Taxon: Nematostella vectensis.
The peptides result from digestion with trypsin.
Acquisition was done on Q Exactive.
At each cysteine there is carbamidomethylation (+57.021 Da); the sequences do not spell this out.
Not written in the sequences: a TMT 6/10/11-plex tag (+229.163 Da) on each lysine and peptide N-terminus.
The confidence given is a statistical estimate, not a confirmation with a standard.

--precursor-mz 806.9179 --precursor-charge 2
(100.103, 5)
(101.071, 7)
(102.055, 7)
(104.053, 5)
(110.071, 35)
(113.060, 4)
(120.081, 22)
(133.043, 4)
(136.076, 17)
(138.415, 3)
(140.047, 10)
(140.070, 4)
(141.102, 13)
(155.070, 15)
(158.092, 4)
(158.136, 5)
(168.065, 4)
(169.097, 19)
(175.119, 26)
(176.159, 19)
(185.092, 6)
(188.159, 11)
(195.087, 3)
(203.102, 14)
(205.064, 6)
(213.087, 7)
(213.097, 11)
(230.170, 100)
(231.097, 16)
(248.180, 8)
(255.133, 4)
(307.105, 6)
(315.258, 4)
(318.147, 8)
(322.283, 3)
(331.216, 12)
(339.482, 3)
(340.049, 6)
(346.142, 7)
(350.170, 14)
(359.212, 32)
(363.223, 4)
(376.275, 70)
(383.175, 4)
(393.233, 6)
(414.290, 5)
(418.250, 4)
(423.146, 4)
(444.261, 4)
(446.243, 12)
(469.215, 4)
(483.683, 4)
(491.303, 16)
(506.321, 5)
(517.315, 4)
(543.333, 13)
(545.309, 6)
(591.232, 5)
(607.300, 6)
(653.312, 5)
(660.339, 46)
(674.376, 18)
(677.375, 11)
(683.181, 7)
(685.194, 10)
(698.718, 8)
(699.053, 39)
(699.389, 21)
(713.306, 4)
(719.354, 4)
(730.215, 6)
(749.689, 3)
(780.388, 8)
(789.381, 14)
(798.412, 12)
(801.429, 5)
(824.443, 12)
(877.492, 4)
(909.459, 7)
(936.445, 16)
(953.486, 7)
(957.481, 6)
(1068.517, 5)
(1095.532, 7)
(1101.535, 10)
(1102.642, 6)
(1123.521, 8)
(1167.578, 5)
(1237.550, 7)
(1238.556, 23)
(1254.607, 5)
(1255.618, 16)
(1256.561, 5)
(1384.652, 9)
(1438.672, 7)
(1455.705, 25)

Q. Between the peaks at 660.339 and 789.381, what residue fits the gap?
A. The gap is 129.042, which matches glutamate (E), residue mass 129.043.

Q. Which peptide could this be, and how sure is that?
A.
1. ESVDEFWDK (confidence 99%)

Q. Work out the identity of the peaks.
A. 102.055 -> imm(E), 120.081 -> imm(F), 230.170 -> tag ion, 331.216 -> a1, 359.212 -> b1, 376.275 -> y1, 418.250 -> a2, 446.243 -> b2, 491.303 -> y2, 517.315 -> a3, 545.309 -> b3, 660.339 -> b4, 677.375 -> y3, 789.381 -> b5, 798.412 -> precursor-NH3^2, 824.443 -> y4, 936.445 -> b6, 953.486 -> y5, 1068.517 -> y6, 1167.578 -> y7, 1237.550 -> b8, 1254.607 -> y8